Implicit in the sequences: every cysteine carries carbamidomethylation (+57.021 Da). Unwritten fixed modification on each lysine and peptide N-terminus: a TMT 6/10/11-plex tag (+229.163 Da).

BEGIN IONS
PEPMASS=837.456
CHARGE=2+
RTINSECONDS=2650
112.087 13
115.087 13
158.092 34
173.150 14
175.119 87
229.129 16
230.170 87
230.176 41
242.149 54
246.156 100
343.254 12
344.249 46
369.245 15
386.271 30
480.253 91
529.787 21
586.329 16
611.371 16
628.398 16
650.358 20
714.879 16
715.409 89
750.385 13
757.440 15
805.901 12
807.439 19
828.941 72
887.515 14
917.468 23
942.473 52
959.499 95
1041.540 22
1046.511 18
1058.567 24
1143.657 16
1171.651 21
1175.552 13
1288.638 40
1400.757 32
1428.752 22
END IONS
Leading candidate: RLEESDVLQEAR
Estimated probability: 99%
Modified residues: only the fixed ones
Calculated mass: 1672.8947 Da
Matched intensity: 86%
Protein: Mitochondrial import inner membrane translocase subunit TIM44 (TIMM44, O43615)
Observed mass: 1672.897 Da
Marked peaks: 175.119 is y1, 246.156 is y2, 715.409 is y6, 917.468 is y8, 1046.511 is y9, 1175.552 is y10, 1288.638 is y11, 386.271 is b1, 628.398 is b3, 757.440 is b4, 959.499 is b6, 480.253 is b6++, 1058.567 is b7, 529.787 is b7++, 1171.651 is b8, 586.329 is b8++, 650.358 is b9++, 1428.752 is b10, 714.879 is b10++, 158.092 is y1-NH3, 229.129 is y2-NH3, 611.371 is b3-NH3, 942.473 is b6-NH3, 1041.540 is b7-NH3, 1143.657 is a8, 1400.757 is a10, 828.941 is prec-NH3++, 242.149 is internal-LQ, 112.087 is Imm-R-NH3, 230.170 is whole tag

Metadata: Source species: Homo sapiens. Sample details: run type: fraction series; material: cells; fraction: 1. enzyme=trypsin. Data were collected with HCD fragmentation on Q Exactive HF.